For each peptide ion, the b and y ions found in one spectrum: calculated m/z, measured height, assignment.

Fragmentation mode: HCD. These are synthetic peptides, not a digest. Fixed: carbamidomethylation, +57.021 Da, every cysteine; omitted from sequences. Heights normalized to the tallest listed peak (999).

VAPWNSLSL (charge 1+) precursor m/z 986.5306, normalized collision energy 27
171.11: 3 [b2]
219.13: 5 [y2]
268.17: 24 [b3]
332.22: 6 [y3]
419.25: 3 [y4]
454.24: 16 [b4]
533.29: 40 [y5]
568.29: 66 [b5]
655.32: 75 [b6]
719.37: 19 [y6]
768.40: 185 [b7]
816.43: 999 [y7]
855.44: 87 [b8]
887.46: 46 [y8]

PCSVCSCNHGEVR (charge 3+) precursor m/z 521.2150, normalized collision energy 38
175.12: 531 [y1]
258.09: 471 [b2]
274.19: 961 [y2]
299.16: 202 [y5^2+]
345.12: 196 [b3]
403.23: 80 [y3]
436.20: 91 [y7^2+]
444.19: 98 [b4]
460.25: 999 [y4]
479.71: 213 [y8^2+]
559.73: 786 [y9^2+]
597.31: 517 [y5]
609.26: 224 [y10^2+]
652.78: 277 [y11^2+]
711.35: 345 [y6]
732.79: 283 [y12^2+]
871.38: 324 [y7]
958.42: 669 [y8]
1118.45: 659 [y9]
1217.52: 132 [y10]

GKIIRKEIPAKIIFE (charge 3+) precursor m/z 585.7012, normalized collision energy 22
148.06: 184 [y1]
186.12: 165 [b2]
295.13: 259 [y2]
299.21: 43 [b3]
348.75: 29 [b6^2+]
408.21: 19 [y3]
409.24: 454 [y7^2+]
413.27: 87 [b7^2+]
465.79: 32 [y8^2+]
469.81: 999 [b8^2+]
518.34: 22 [b9^2+]
617.90: 29 [b11^2+]
649.39: 25 [y5]
672.41: 42 [y11^2+]
674.45: 127 [b12^2+]
696.49: 19 [b6]
720.43: 24 [y6]
728.95: 171 [y12^2+]
730.99: 412 [b13^2+]
785.49: 514 [y13^2+]
804.52: 268 [b14^2+]
817.48: 410 [y7]
825.53: 21 [b7]
930.57: 33 [y8]
938.61: 191 [b8]

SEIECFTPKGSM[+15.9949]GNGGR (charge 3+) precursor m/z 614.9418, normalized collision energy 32
175.12: 109 [y1]
217.08: 999 [b2]
289.16: 18 [y3]
330.17: 135 [b3]
440.21: 96 [y9^2+]
460.23: 116 [y5]
488.74: 623 [y10^2+]
539.26: 360 [y11^2+]
607.26: 23 [y6]
612.79: 231 [y12^2+]
692.81: 752 [y13^2+]
694.29: 21 [y7]
751.32: 239 [y8]
757.33: 784 [y14^2+]
813.87: 650 [y15^2+]
879.41: 72 [y9]
976.46: 409 [y10]
1077.51: 56 [y11]
1224.58: 21 [y12]

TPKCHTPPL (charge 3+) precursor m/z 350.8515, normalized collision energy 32
132.10: 395 [y1]
199.11: 291 [b2]
229.15: 446 [y2]
312.65: 999 [b5^2+]
326.21: 137 [y3]
327.20: 57 [b3]
363.17: 774 [b6^2+]
411.70: 323 [b7^2+]
487.23: 37 [b4]
624.29: 646 [b5]
725.34: 80 [b6]

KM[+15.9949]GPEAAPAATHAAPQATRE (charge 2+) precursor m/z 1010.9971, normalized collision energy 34
276.14: 89 [b2]
304.16: 49 [y2]
333.16: 30 [b3]
405.21: 72 [y3]
476.25: 82 [y4]
559.25: 43 [b5]
576.79: 18 [y11^2+]
604.30: 35 [y5]
630.29: 78 [b6]
660.84: 286 [y13^2+]
696.35: 69 [y14^2+]
701.36: 807 [y6]
731.87: 46 [y15^2+]
772.39: 376 [y7]
843.43: 345 [y8]
844.92: 102 [y17^2+]
873.43: 237 [y18^2+]
937.47: 25 [b19^2+]
946.95: 40 [y19^2+]
980.49: 292 [y9]
1041.50: 21 [b11]
1081.54: 187 [y10]
1152.58: 147 [y11]
1223.61: 88 [y12]
1320.67: 999 [y13]
1391.70: 170 [y14]
1462.74: 66 [y15]

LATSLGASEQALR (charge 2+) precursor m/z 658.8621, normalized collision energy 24
175.12: 55 [y1]
185.13: 139 [b2]
286.18: 103 [b3]
288.20: 37 [y2]
359.24: 41 [y3]
373.21: 88 [b4]
387.71: 2 [y7^2+]
416.22: 5 [y8^2+]
472.76: 64 [y9^2+]
486.29: 125 [b5]
487.30: 75 [y4]
516.28: 27 [y10^2+]
543.31: 27 [b6]
566.80: 192 [y11^2+]
602.32: 26 [y12^2+]
614.35: 35 [b7]
616.34: 77 [y5]
701.38: 8 [b8]
703.37: 256 [y6]
774.41: 180 [y7]
830.43: 6 [b9]
831.43: 999 [y8]
944.52: 166 [y9]
958.48: 10 [b10]
1029.52: 10 [b11]
1031.55: 140 [y10]
1132.60: 98 [y11]
1142.61: 8 [b12]
1203.63: 17 [y12]

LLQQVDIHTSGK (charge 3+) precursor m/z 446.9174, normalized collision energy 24
147.11: 75 [y1]
204.13: 107 [y2]
227.18: 999 [b2]
265.14: 136 [y5^2+]
291.17: 166 [y3]
321.68: 620 [y6^2+]
355.23: 156 [b3]
379.20: 254 [y7^2+]
392.21: 393 [y4]
428.73: 374 [y8^2+]
483.29: 64 [b4]
492.76: 395 [y9^2+]
529.27: 422 [y5]
556.79: 882 [y10^2+]
582.36: 22 [b5]
596.82: 30 [b11^2+]
613.33: 639 [y11^2+]
642.36: 265 [y6]
697.39: 103 [b6]
757.38: 472 [y7]
856.45: 427 [y8]
984.51: 254 [y9]

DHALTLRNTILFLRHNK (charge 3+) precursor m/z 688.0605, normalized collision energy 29
147.11: 291 [y1]
253.09: 824 [b2]
261.16: 53 [y2]
324.13: 378 [b3]
398.21: 33 [y3]
404.23: 24 [b7^2+]
407.74: 37 [y6^2+]
437.21: 60 [b4]
461.25: 31 [b8^2+]
464.28: 56 [y7^2+]
511.77: 226 [b9^2+]
554.32: 140 [y4]
568.31: 136 [b10^2+]
624.86: 80 [b11^2+]
706.42: 37 [y11^2+]
762.96: 81 [y12^2+]
813.48: 313 [y13^2+]
814.47: 220 [y6]
832.98: 88 [b14^2+]
870.03: 528 [y14^2+]
901.51: 92 [b15^2+]
905.54: 999 [y15^2+]
927.55: 207 [y7]
958.53: 72 [b16^2+]
1135.62: 38 [b10]

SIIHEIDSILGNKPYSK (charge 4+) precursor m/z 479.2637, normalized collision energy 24
147.11: 78 [y1]
201.12: 220 [b2]
234.14: 34 [y2]
247.63: 23 [y4^2+]
290.66: 44 [b5^2+]
302.84: 70 [y8^3+]
340.53: 21 [y9^3+]
347.20: 19 [b6^2+]
368.70: 33 [y6^2+]
397.21: 464 [y3]
397.21: 464 [y7^2+]
404.71: 126 [b7^2+]
448.23: 72 [b8^2+]
451.27: 36 [b4]
453.76: 999 [y8^2+]
494.26: 244 [y4]
504.77: 30 [b9^2+]
510.30: 107 [y9^2+]
534.28: 676 [y14^3+]
553.81: 243 [y10^2+]
571.98: 831 [y15^3+]
580.31: 146 [b5]
611.33: 315 [y11^2+]
667.87: 99 [y12^2+]
693.39: 43 [b6]
732.39: 183 [y13^2+]
736.40: 49 [y6]
793.42: 219 [y7]
800.92: 113 [y14^2+]
808.42: 73 [b7]
895.45: 277 [b8]
906.50: 108 [y8]
1008.54: 63 [b9]

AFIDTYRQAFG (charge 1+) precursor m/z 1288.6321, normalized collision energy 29
422.20: 36 [y4]
548.27: 38 [b5]
578.30: 29 [y5]
711.33: 35 [b6]
741.37: 59 [y6]
842.42: 999 [y7]
867.44: 181 [b7]
957.44: 62 [y8]
995.49: 44 [b8]
1066.53: 53 [b9]
1213.60: 90 [b10]